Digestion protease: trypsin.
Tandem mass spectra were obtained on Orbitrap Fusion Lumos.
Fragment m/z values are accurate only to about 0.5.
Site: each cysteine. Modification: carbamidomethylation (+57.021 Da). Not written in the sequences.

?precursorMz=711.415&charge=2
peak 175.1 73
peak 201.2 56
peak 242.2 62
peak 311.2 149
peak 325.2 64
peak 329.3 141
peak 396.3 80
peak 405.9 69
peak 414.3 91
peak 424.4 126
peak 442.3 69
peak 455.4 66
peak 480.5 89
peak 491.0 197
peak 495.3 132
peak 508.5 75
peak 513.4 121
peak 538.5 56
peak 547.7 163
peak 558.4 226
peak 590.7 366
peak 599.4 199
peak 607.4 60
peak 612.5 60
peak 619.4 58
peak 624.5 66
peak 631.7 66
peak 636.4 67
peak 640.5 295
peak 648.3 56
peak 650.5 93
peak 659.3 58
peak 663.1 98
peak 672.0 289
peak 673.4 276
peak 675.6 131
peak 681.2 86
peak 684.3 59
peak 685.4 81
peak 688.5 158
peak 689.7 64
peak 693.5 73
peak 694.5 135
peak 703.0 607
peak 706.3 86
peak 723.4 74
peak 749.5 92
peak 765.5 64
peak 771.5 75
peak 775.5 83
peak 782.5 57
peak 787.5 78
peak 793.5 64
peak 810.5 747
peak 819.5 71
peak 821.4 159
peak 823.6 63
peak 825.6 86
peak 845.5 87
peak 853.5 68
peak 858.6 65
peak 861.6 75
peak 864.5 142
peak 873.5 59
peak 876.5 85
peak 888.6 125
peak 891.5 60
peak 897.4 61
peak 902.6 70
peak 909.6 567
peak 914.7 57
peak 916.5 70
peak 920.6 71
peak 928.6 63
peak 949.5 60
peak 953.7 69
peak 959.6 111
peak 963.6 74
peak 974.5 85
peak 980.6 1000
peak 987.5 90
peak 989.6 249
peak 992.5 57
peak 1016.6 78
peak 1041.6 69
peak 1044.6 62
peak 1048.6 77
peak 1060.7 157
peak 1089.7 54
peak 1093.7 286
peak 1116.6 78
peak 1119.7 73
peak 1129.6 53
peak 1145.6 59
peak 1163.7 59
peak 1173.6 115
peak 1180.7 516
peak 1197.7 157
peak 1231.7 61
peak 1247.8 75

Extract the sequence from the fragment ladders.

The neutral mass is 1420.815 Da for the 2+ precursor at m/z 711.415.

y ladder, starting at 19.018 for water plus a proton, read from the C-terminus:
y1 175.1: +156.1 = R
y? 558.4: +383.3 = residues not identified by this step
y? 673.4: +115.0 = D
y? 810.5: +137.1 = H
y? 909.6: +99.1 = V
y? 980.6: +71.0 = A
y? 1093.7: +113.1 = L/I
y? 1180.7: +87.0 = S
Gap between the last y ion and the whole peptide (MH+): 241.1 = a mass that would fit K/Q + L/I

b fragments, read from the N-terminus, starting with one proton (1.007):
b? 242.2: +241.2 = a mass that would fit K/Q + L/I
b? 329.3: +87.1 = S
b? 442.3: +113.0 = L/I
b? 513.4: +71.1 = A
b? 612.5: +99.1 = V
b? 749.5: +137.0 = H
b? 864.5: +115.0 = D
b? 1048.6: +184.1 = a mass that would fit A + L/I, or P + S
b? 1119.7: +71.1 = A
b? 1247.8: +128.1 = K/Q
End of the b ladder to MH+ - H2O: 156.0 = R

Reading, N- to C-terminus: (241.2 Da)SLAVHD(184.1 Da)A(K/Q)R (unresolved stretches are given as masses). Each L may be isoleucine.

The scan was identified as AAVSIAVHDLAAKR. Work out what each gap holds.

AAV accounts for the 241.2 gap (calc. 241.143).
LA accounts for the 184.1 gap (calc. 184.121).
Calculated mass 1420.815 Da; observed 1420.815 Da.

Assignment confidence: secure
Annotated peaks: 175.1 is y1, 242.2 is b3, 311.2 is b4-H2O, 329.3 is b4, 405.9 is y7++, 414.3 is a5, 424.4 is b5-H2O, 442.3 is b5, 455.4 is y8++, 491.0 is y9++, 495.3 is b6-H2O, 513.4 is b6, 558.4 is y5, 590.7 is y11++, 612.5 is b7, 640.5 is y12++, 673.4 is y6, 749.5 is b8, 793.5 is y7-NH3, 810.5 is y7, 864.5 is b9, 891.5 is y8-H2O, 909.6 is y8, 959.6 is b10-H2O, 963.6 is y9-NH3, 980.6 is y9, 1048.6 is b11, 1093.7 is y10, 1119.7 is b12, 1163.7 is y11-NH3, 1180.7 is y11, 1247.8 is b13